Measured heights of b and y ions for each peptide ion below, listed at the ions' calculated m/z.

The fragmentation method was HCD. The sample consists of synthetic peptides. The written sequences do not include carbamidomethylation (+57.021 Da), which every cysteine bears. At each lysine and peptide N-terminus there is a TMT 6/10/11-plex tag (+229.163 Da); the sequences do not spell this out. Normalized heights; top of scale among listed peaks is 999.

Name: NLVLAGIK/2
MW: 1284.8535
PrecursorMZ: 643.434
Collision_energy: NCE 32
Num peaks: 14
344.213 490 b1
376.276 629 y1
457.297 719 b2
489.360 130 y2
546.381 679 y3
556.366 999 b3
617.418 749 y4
669.450 649 b4
730.502 999 y5
740.487 529 b5
797.508 290 b6
829.571 539 y6
910.592 250 b7
942.655 280 y7

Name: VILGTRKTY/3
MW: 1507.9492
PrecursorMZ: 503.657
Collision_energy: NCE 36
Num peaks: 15
182.081 150 y1
283.129 130 y2
329.239 579 b1
435.292 150 b6²⁺
442.323 999 b2
477.782 60 y6²⁺
534.324 260 y7²⁺
555.407 490 b3
590.866 509 y8²⁺
612.428 440 b4
640.387 969 y3
713.476 120 b5
869.577 90 b6
954.557 140 y6
1180.725 130 y8

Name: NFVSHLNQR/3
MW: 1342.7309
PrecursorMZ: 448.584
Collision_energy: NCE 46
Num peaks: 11
175.119 230 y1
303.178 60 y2
334.185 20 y5²⁺
344.213 999 b1
417.220 150 y3
491.282 539 b2
530.305 210 y4
590.350 150 b3
667.363 30 y5
677.382 70 b4
754.395 40 y6

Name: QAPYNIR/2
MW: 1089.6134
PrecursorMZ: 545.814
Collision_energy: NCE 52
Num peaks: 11
175.119 569 y1
288.203 90 y2
358.229 909 b1
402.246 40 y3
429.266 999 b2
526.319 60 b3
565.309 30 y4
662.362 80 y5
689.382 70 b4
733.399 40 y6
803.425 30 b5

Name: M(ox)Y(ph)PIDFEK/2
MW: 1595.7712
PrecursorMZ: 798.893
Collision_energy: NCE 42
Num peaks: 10
376.276 999 y1
377.206 280 b1
505.318 350 y2
620.235 70 b2
652.387 979 y3
767.414 579 y4
880.498 60 y5
945.399 20 b5
977.551 410 y6
1220.580 60 y7

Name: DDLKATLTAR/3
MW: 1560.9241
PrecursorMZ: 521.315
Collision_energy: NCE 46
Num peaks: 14
175.119 999 y1
246.156 140 y2
345.197 320 b1
347.204 70 y3
460.224 829 b2
460.288 80 y4
465.787 380 b4²⁺
501.305 370 b5²⁺
551.829 340 b6²⁺
561.336 90 y5
573.308 130 b3
608.371 80 b7²⁺
609.374 90 y9²⁺
632.373 190 y6

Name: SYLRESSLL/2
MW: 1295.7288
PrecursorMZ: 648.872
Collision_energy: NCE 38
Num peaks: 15
132.102 260 y1
245.186 390 y2
317.202 410 b1
375.229 639 b4²⁺
439.750 350 b5²⁺
480.266 659 b2
483.266 310 b6²⁺
526.782 989 b7²⁺
583.324 999 b8²⁺
593.350 909 b3
704.394 160 y6
817.478 170 y7
965.525 50 b6
980.541 320 y8
1052.557 100 b7

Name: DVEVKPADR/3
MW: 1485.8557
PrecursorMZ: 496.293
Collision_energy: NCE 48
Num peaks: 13
175.119 999 y1
290.146 70 y2
345.197 470 b1
361.183 40 y3
408.250 30 y5²⁺
444.266 190 b2
457.785 50 y6²⁺
458.236 290 y4
515.321 160 b5²⁺
571.840 50 y8²⁺
573.308 549 b3
656.879 40 b8²⁺
672.377 170 b4

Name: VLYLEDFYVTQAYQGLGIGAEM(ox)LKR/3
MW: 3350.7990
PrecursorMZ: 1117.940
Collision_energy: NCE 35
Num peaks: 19
175.119 176 y1
329.239 392 b1
442.323 313 b2
525.302 118 y7²⁺
605.386 353 b3
610.355 98 y9²⁺
718.470 333 b4
847.513 215 b5
876.487 98 y14²⁺
962.540 960 b6
1049.598 176 y7
1109.608 999 b7
1219.703 255 y9
1272.671 607 b8
1371.740 372 b9
1389.809 137 y11
1472.787 98 b10
1517.867 98 y12
1680.930 98 y13